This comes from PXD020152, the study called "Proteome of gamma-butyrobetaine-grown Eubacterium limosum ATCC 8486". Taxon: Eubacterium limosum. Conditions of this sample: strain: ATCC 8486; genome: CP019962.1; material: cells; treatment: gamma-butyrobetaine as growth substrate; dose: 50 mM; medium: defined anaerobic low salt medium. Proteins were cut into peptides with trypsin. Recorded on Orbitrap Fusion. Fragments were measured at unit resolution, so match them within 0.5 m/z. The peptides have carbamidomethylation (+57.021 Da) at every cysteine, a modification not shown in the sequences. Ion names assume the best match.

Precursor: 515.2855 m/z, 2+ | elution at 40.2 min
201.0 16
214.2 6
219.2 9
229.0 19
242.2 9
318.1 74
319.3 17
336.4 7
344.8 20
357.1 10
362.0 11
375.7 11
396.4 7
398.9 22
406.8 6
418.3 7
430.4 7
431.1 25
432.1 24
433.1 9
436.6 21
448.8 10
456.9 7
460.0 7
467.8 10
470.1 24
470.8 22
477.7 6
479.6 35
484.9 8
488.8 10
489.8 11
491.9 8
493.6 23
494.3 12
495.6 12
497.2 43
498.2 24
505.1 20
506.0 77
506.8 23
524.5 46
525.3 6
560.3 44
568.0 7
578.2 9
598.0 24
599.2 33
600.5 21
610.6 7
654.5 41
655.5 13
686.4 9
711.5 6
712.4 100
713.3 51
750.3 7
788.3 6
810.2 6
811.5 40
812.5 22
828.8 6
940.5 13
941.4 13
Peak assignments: 219.2 y2 +EA, 318.1 y3 +V, 431.1 y4 +I, 560.3 y5 +E, 357.1 b3 +GLW, 470.1 b4 +I, 599.2 b5 +E, 712.4 b6 +I, 811.5 b7 +V, 940.5 b8 +E, 201.0 y2-H2O, 506.0 precursor-H2O++, 713.3 b6 iso1, 812.5 b7 iso1
Leading candidate: GLWIEIVEA
Estimated confidence: 99%
Calculated mass: 1028.5542 Da
Precursor mass error: +2.1 ppm
Matched intensity: 43%
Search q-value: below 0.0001
Precursor neutral mass: 1028.556 Da
Order not fixed by the main ion series: G1-W3